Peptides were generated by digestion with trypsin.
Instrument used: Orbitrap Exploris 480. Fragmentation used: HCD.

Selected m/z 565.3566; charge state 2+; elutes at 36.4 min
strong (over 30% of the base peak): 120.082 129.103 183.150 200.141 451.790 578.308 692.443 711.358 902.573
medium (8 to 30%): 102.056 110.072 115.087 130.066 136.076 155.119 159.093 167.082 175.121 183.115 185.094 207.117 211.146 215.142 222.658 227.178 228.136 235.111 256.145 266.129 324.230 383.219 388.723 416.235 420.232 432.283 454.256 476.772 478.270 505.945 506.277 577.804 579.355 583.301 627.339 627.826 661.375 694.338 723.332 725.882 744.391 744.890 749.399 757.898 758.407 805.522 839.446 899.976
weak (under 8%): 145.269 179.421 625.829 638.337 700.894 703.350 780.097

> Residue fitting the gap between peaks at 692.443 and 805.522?
Peak-to-peak difference 113.079; matches leucine or isoleucine (L/I), residue mass 113.084.

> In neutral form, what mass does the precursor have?
1128.699 Da, obtained as 2 × (m/z − 1.00728).

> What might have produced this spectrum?
NIPIIFLTAK
ID confidence: firm

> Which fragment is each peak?
immonium F = 120.082, y1-H2O = 129.103, a2 = 200.141, b2 = 228.136, int. IPI = 324.230, y4 = 432.283, y8++ = 451.790, y5 = 579.355, y6 = 692.443, y7 = 805.522, y8 = 902.573

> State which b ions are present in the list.
b2.

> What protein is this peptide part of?
diguanylate cyclase (C3Y92_06670, A0A4P6HKB4, Solidesulfovibrio carbinolicus), residues 80 to 89.

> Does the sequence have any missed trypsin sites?
No missed cleavages.

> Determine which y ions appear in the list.
y4, y5, y6, y7 and y8.